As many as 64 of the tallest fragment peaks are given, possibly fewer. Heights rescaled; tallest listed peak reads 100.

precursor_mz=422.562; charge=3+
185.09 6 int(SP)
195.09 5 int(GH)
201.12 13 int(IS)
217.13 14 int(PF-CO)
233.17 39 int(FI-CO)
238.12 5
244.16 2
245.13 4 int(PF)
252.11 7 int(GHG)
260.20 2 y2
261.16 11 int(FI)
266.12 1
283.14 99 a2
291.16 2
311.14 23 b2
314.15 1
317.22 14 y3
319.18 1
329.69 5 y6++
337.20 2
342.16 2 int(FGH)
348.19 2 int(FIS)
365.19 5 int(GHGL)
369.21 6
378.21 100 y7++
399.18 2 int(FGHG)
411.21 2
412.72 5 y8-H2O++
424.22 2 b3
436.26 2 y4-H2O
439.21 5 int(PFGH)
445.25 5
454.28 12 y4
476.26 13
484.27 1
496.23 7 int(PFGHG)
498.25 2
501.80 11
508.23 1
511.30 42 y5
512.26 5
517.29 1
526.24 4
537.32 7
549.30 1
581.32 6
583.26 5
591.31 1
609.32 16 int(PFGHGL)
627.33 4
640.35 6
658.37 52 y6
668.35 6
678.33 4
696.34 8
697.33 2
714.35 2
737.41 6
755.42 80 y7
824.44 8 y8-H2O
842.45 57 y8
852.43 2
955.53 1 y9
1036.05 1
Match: YFISPFGHGLK
Certainty: 0.99
Molecular formula: C63H88N14O14 | Theoretical neutral mass: 1264.6604 Da | Intensity explained: 83% | Cleavages seen: 8 of 10 | Protein match: Septin-2 (SEPTIN2, Q15019) | Location: 151-161 | Species: Homo sapiens

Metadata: Species: Homo sapiens. Experimental condition: run type: fraction series; material: cell lysate tryptic digest; method: 2D SCX-RP UHPLC-MS/MS, short gradients; fraction: SCX 500 mM salt step. The data were collected using HCD fragmentation.